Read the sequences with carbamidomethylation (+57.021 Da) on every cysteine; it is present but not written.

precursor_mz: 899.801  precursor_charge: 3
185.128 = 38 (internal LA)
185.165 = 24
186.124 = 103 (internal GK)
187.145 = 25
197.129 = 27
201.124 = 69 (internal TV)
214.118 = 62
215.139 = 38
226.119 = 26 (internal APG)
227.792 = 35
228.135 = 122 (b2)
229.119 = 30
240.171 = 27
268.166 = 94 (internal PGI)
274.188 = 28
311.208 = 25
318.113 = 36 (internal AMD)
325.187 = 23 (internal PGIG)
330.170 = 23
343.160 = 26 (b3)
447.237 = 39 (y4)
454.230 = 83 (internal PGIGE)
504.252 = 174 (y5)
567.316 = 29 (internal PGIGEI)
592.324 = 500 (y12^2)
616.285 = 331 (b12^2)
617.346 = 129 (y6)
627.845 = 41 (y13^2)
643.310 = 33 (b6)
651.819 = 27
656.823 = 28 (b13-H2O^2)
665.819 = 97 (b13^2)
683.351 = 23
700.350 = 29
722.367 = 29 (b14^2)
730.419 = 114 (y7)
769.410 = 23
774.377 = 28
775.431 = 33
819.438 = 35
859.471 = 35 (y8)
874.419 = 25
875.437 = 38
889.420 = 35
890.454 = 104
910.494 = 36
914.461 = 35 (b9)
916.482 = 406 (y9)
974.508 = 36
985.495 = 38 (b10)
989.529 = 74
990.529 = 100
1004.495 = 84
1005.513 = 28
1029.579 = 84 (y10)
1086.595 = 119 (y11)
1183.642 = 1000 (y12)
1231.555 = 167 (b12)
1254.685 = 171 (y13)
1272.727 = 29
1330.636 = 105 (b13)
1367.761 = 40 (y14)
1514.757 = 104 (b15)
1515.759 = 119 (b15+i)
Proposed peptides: {"LNDDGKTVAAMDVLAPGIGEIIGGSQR": "tentative", "INDDGKTVAAMDVLAPGIGEIIGGSQR": "tentative"}
Precursor neutral mass: 2696.381 Da

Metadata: organism=Myxococcus xanthus DK 1622. Recorded for this sample: strain: DK1622 derivative. Proteolytic enzyme: trypsin. MS/MS acquired on Q Exactive.